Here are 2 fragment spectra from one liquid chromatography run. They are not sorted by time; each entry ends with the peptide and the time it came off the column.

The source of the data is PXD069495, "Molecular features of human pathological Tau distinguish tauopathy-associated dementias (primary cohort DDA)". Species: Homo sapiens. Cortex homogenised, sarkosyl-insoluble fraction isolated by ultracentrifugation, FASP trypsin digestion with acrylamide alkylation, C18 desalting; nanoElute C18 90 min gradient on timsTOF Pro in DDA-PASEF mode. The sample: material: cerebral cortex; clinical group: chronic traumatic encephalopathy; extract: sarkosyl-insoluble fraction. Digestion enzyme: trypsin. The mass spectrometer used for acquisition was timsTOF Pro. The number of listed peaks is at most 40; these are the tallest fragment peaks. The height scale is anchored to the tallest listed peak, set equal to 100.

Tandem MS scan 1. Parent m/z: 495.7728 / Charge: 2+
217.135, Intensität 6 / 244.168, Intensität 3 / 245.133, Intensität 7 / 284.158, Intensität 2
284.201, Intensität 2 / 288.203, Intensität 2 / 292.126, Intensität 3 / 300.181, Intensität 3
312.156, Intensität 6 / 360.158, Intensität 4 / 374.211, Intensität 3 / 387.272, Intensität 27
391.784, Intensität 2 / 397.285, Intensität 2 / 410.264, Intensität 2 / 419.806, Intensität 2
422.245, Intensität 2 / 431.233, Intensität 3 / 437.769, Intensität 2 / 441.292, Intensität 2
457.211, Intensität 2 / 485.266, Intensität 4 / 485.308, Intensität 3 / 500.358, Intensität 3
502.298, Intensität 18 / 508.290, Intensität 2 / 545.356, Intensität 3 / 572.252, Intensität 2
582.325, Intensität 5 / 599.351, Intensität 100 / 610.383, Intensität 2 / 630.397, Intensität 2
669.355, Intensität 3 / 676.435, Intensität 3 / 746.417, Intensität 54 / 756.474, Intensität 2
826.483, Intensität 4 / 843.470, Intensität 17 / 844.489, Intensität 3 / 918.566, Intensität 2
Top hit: FPFPDVLR
Probability: 99%
Marked peaks: a2 (217.135), b2 (245.133), y2 (288.203), y5²⁺ (300.181), int(PDV) (312.156), int(FPD) (360.158), y3 (387.272), y7²⁺ (422.245), int(PFPD) (457.211), y4-NH3 (485.266), y4 (502.298), y5-NH3 (582.325), y5 (599.351), y6 (746.417), y7 (843.470)
Eluted at 76.6 min

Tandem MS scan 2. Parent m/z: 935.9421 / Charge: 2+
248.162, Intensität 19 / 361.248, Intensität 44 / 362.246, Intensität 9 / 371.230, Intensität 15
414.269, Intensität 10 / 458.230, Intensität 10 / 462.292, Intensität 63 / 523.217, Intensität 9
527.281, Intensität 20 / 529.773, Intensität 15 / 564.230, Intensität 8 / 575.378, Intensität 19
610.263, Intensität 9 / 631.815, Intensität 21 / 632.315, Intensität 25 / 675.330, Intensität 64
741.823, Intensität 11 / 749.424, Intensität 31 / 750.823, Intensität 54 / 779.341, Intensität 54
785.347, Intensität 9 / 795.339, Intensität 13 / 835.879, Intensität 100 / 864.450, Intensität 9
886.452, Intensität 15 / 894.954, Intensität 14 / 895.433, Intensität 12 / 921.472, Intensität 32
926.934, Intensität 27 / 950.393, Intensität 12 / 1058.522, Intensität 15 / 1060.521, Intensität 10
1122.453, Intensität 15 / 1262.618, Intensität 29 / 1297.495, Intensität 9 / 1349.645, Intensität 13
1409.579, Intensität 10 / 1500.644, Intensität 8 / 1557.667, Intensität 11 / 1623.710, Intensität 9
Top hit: TVIGC[Trioxidation]SGFHGDC[Propionamide]LTLTK
Probability: 90%
Marked peaks: y2 (248.162), y3 (361.248), b4 (371.230), y4 (462.292), y9²⁺ (529.773), y5 (575.378), y11²⁺ (631.815), y11²⁺ isotope (632.315), y12²⁺ (675.330), y13-H2O²⁺ (741.823), y6 (749.424), y13²⁺ (750.823), y14²⁺ (779.341), b8-H2O (795.339), y15²⁺ (835.879), y7 (864.450), y8 (921.472), precursor-H2O²⁺ (926.934), b9 (950.393), y9 (1058.522), b11 (1122.453), y11 (1262.618), y12 (1349.645), b13 (1409.579), y13 (1500.644), y14 (1557.667), b15 (1623.710)
Eluted at 60.4 min